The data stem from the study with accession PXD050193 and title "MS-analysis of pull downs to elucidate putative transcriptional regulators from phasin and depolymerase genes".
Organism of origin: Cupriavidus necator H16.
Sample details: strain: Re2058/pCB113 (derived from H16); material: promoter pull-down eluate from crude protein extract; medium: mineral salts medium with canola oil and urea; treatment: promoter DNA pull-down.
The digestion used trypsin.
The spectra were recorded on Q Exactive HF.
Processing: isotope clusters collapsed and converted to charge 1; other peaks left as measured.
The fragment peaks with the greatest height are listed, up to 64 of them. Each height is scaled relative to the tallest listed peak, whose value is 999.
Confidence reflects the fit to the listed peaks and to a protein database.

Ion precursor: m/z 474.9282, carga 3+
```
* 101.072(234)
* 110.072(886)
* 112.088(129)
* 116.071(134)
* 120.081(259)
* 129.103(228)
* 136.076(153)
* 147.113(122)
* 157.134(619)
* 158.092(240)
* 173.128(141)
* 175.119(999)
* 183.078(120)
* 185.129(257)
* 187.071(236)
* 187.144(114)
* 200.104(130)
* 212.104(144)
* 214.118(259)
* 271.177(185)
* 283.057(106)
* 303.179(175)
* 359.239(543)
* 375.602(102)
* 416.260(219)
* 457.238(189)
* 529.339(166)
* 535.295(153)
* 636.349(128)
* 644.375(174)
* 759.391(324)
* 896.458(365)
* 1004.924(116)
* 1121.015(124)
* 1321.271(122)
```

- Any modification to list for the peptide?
  None.

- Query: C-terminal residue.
  R, arginine.

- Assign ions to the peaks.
  175.12 y1; 303.18 y3; 416.26 y4; 529.34 y5; 644.38 y6; 759.39 y7; 896.46 y8; 185.13 b2; 158.09 y1-NH3; 157.13 a2; 200.10 internal-AQ; 101.07 imm. Q; 110.07 imm. H; 112.09 imm. R-NH3

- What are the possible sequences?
  IAQTLHDDILAGR
Reliability: very high
Runners-up: n/a

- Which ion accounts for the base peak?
  You are looking at y1 at m/z 175.119, which corresponds to the last residue (R), charge 1+.

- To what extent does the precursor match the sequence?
  Error in ppm: +0.1 (calculated m/z 474.9282).